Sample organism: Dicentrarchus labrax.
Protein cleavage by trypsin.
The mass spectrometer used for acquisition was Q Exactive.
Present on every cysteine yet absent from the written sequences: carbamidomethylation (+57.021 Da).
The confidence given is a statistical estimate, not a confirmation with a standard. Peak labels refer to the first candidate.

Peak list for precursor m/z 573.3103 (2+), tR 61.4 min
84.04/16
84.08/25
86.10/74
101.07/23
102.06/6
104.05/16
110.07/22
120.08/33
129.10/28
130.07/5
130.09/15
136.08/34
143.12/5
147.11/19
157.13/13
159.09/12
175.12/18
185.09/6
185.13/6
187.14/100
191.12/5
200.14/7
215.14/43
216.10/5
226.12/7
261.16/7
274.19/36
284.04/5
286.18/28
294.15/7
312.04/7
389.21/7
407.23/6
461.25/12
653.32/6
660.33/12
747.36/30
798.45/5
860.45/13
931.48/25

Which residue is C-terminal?
Arginine, R.

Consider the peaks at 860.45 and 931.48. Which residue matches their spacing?
Measured gap 71.03 versus residue mass 71.04: a match to alanine (A).

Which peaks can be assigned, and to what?
175.12 [y1 +R] | 274.19 [y2 +V] | 389.21 [y3 +D] | 660.33 [y6 +GVD] | 747.36 [y7 +S] | 860.45 [y8 +L] | 931.48 [y9 +A] | 215.14 [b2 +TI] | 286.18 [b3 +A] | 187.14 [a2] | 157.13 [int(IA-CO)] | 185.13 [int(IA)] | 86.10 [imm(L/I)]

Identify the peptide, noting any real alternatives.
TIALSGVDDVR, secure

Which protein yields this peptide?
Mitochondrial import inner membrane translocase subunit TIM50 (timm50, A0A8P4GIV9), residues 321 to 331.